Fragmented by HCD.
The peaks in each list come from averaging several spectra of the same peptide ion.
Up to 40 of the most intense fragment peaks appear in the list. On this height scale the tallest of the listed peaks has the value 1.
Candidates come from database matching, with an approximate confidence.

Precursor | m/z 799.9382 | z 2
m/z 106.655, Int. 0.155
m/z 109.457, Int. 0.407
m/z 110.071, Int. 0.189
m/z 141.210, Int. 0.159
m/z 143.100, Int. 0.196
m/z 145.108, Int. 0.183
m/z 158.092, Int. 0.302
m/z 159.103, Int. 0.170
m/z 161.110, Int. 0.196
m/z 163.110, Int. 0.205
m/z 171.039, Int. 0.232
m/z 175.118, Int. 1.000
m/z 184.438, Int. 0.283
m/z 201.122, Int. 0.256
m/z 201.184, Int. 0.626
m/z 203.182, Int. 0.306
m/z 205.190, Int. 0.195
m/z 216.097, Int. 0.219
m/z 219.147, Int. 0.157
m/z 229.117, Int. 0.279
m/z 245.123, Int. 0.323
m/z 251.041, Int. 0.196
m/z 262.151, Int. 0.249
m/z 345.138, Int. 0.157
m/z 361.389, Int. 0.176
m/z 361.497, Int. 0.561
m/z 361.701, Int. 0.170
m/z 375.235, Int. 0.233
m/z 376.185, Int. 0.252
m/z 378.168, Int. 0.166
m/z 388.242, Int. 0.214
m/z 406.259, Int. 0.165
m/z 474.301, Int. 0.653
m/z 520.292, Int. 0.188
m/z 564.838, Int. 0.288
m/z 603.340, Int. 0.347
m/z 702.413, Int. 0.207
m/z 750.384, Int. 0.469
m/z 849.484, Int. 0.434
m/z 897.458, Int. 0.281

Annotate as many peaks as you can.
158.092 y(1)-NH3 | 175.118 y(1) | 201.122 LS internal | 216.097 NT internal | 229.117 VE internal | 245.123 y(2)-NH3 | 262.151 y(2) | 345.138 NTE internal | 375.235 y(3) | 376.185 EFV internal | 378.168 TEF internal | 406.259 b(1) | 474.301 y(4) | 520.292 b(2) | 603.340 y(5) | 702.413 y(6) | 750.384 b(4) | 849.484 y(7) | 897.458 b(5)

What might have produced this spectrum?
[iTRAQ8plex]-TNTEFVEVLSR
How sure: 0.99

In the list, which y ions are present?
y1, y2, y3, y4, y5, y6 and y7.

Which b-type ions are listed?
b1, b2, b4 and b5.

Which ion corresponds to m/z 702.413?
The annotation at m/z 702.413 is y(6), which stands for the last 6 residues (VEVLSR), charge 1+.

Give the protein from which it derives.
Diaminopimelate epimerase, chloroplastic (DAPF, Q9LFG2), residues 277 to 287.